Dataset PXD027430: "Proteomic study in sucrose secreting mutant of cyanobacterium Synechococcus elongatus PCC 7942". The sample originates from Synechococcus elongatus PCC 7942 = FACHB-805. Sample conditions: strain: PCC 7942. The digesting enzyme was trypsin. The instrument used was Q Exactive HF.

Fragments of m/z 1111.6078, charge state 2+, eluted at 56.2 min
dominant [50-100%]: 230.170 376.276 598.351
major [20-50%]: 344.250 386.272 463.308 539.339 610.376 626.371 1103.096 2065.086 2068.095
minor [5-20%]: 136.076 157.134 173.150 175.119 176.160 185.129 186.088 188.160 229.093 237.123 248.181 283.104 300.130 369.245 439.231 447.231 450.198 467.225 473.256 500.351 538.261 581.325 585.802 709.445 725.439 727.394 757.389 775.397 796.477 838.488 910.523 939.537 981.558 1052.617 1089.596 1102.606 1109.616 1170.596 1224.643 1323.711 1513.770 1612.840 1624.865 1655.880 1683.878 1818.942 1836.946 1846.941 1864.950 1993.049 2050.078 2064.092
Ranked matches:
1. (tmt)-RPDEVTNELTEVAYK(tmt) (firm)
Modifications: a TMT 6/10/11-plex tag on the N-terminus and a TMT 6/10/11-plex tag on K15; Chemical formula: C92[13C]8H162N22[15N]2O32; Intensity explained: 56%; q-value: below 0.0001; Measured neutral mass: 2221.201 Da
Assignments:
y1 +K(tmt): 376.276
y2 +Y: 539.339
y3 +A: 610.376
y4 +V: 709.445
y5 +E: 838.488
y6 +T: 939.537
y7 +L: 1052.617
y12: 1624.865
y14 +PD: 1836.946
b1 +(tmt)-R: 386.272
b3 +PD: 598.351
b4 +E: 727.394
b8: 1170.596
b8(2+): 585.802
b11 +LTE: 1513.770
b11(2+): 757.389
b12 +V: 1612.840
b13 +A: 1683.878
b14 +Y: 1846.941
y14-18: 1818.942
b3-17: 581.325
a13: 1655.880
prec-18(2+): 1102.606
prec-17(2+): 1103.096
imm. Y: 136.076
tag ion: 230.170